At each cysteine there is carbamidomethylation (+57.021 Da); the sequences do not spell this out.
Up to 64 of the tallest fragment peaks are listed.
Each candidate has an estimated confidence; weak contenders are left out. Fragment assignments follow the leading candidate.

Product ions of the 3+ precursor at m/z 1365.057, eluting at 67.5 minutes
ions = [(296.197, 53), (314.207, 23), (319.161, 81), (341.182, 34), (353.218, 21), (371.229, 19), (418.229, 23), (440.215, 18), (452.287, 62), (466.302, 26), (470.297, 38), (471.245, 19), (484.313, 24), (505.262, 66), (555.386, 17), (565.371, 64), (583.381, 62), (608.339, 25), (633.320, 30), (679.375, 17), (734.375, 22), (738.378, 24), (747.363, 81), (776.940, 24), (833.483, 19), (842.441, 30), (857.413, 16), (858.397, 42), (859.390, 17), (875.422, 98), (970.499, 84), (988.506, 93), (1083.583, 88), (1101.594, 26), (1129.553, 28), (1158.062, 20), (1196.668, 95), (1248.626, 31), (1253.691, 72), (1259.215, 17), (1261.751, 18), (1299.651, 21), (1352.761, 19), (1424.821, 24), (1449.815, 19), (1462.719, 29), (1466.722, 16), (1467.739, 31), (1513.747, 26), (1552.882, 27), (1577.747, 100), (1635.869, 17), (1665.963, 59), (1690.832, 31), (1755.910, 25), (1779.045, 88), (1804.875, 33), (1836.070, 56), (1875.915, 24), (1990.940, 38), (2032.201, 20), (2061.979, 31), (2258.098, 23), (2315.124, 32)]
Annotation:
- y3 +DGK, 319.16
- y4 +V, 418.23
- y5 +S, 505.26
- y6 +Q, 633.32
- y7 +N, 747.36
- y8 +Q, 875.42
- y9 +I, 988.51
- y10 +I, 1101.59
- y11 +M[+15.9949], 1248.63
- y13 +VD, 1462.72
- y14 +D, 1577.75
- y15 +I, 1690.83
- y16 +N, 1804.88
- y17 +A, 1875.92
- y18 +D, 1990.94
- y19 +A, 2061.98
- y21 +PV, 2258.10
- y21^2, 1129.55
- y22 +G, 2315.12
- y22^2, 1158.06
- b3 +ITV, 314.21
- b5 +LG, 484.31
- b6 +V, 583.38
- b13, 1261.75
- b14 +Y, 1424.82
- b15 +Q, 1552.88
- b15^2, 776.94
- b16 +I, 1665.96
- b16^2, 833.48
- b17 +L, 1779.05
- b18 +G, 1836.07
- b20 +PV, 2032.20
- y8-H2O, 857.41
- y8-NH3, 858.40
- y9-H2O, 970.50
- y10-H2O, 1083.58
- y12-CH4SO, 1299.65
- y14-CH4SO, 1513.75
- b3-H2O, 296.20
- b5-H2O, 466.30
- b6-H2O, 565.37
- a6, 555.39
- internal-PDK, 341.18
- internal-TVLG, 371.23
- internal-PDKPGI, 608.34
Peptide matches:
1. ITVLGVPDKPGIAYQILGPVADANIDVDM[+15.9949]IIQNQSVDGK (confidence 99%)
PTMs: oxidation on M29
Matched intensity: 76%
Species: Cupriavidus necator
Neutral mass: 4092.149 Da
Residues whose order the peaks leave open: I1-V3, L4-G5, P7-A13, P19-V20, V27-D28, D37-K39

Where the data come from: In terms of species, the sample is from Cupriavidus necator H16. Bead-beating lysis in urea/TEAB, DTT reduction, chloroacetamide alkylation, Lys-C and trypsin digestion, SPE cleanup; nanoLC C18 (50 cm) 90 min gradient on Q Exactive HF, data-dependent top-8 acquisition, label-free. Sample conditions: strain: H16 (DSM 428); genome: GCA_000009285.2; material: whole cells; setting: chemostat steady state; medium: minimal medium, ammonium limitation (fructose carbon source); dilution rate: 0.25 per hour. Cleaved with trypsin. Recorded with HCD fragmentation (instrument: Q Exactive HF).